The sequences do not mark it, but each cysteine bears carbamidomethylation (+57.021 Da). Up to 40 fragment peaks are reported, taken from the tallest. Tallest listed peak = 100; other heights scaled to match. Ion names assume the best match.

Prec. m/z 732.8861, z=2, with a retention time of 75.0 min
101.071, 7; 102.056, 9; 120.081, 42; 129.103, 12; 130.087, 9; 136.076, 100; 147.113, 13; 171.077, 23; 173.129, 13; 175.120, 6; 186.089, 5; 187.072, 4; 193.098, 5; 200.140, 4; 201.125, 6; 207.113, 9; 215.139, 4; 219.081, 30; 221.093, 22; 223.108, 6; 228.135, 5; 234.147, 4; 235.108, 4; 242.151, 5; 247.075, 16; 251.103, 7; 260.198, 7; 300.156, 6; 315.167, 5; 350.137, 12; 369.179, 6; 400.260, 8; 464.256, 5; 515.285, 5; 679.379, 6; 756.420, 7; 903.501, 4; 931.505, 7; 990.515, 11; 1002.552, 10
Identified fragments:
  147.113 y1+
  260.198 y2+
  931.505 y8+
  1002.552 y9+
  221.093 b2+
  350.137 b3+
  129.103 y1-H2O+
  130.087 y1-NH3+
  193.098 a2+
  300.156 int. GEL
  315.167 int. SIN
  102.056 imm E
  136.076 imm Y
Suggested sequence: YGELASINLEDLK 99%
Mods: none
Elemental formula: C65H105N15O23
Calculated monoisotopic mass: 1463.7508 Da
Precursor error: +4.7 ppm
Intensity explained: 46%
Source protein: Cysteine--tRNA ligase (cysS, A0AA87TGE6)
Precursor neutral mass: 1463.758 Da
Order not shown by the fragments: Y1-G2, S6-D11

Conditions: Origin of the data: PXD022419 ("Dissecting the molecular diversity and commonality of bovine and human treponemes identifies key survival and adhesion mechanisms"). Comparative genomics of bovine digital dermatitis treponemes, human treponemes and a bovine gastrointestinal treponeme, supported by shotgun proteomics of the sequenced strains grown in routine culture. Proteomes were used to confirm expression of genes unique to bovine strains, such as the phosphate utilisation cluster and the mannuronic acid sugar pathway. The sample: organism: Treponema sp. T19; material: cell pellet. Digestion protease: trypsin. Tandem mass spectra were obtained on Q Exactive.